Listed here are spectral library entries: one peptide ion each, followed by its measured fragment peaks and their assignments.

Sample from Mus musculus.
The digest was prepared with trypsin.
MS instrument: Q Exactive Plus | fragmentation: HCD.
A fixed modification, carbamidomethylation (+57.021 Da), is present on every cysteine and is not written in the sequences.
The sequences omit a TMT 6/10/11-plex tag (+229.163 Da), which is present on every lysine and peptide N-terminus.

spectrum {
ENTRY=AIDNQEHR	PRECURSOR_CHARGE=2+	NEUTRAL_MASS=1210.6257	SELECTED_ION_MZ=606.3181
Peak m/z | rel_int % | Annotation
107.967 | 22 | 
110.071 | 65 | imm(H)
158.091 | 12 | y1-17
158.963 | 64 | 
158.969 | 7 | 
164.920 | 53 | 
164.929 | 8 | 
175.118 | 100 | y1
188.159 | 8 | 
190.110 | 11 | 
197.962 | 57 | 
198.994 | 22 | 
230.169 | 69 | tag ion
249.097 | 6 | 
249.897 | 40 | 
252.144 | 8 | 
263.190 | 8 | 
273.211 | 12 | a1
277.140 | 7 | 
295.150 | 9 | y2-17
301.206 | 32 | b1
301.219 | 24 | 
312.176 | 77 | y2
320.152 | 7 | 
333.207 | 9 | 
338.883 | 6 | 
381.156 | 7 | 
414.288 | 19 | b2
474.796 | 9 | 
529.315 | 49 | b3
576.302 | 11 | 
597.803 | 26 | parent-17^2
643.359 | 13 | b4
683.318 | 56 | y5
771.413 | 26 | b5
872.459 | 23 | a6
900.455 | 35 | b6
1053.498 | 21 | 
1056.509 | 19 | 
1057.507 | 23 | 
}
How sure: 99%

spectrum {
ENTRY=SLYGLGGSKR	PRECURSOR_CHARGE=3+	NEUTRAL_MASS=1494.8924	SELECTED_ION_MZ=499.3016
Peak m/z | rel_int % | Annotation
110.071 | 61 | 
112.087 | 8 | imm(R-17)
120.080 | 19 | 
136.075 | 31 | imm(Y)
158.044 | 8 | 
175.118 | 41 | y1
176.159 | 8 | 
188.159 | 8 | 
230.169 | 100 | tag ion
248.180 | 14 | 
286.207 | 9 | 
299.190 | 8 | 
317.201 | 25 | b1
324.020 | 7 | 
358.715 | 9 | y5-17^2
376.274 | 24 | 
402.289 | 9 | a2
430.284 | 27 | b2
452.280 | 8 | y7^2
463.307 | 12 | 
463.629 | 10 | 
475.342 | 30 | 
478.290 | 9 | 
493.299 | 12 | parent-18^3
533.811 | 13 | y8^2
588.426 | 19 | 
590.352 | 15 | y9^2
593.348 | 17 | b3
595.301 | 9 | 
633.867 | 12 | 
650.368 | 53 | b4
660.875 | 11 | 
669.388 | 28 | 
669.886 | 67 | 
671.390 | 66 | 
708.384 | 12 | 
716.422 | 21 | y5-17
733.449 | 8 | y5
903.552 | 10 | y7
1187.658 | 10 | 
}
How sure: 99%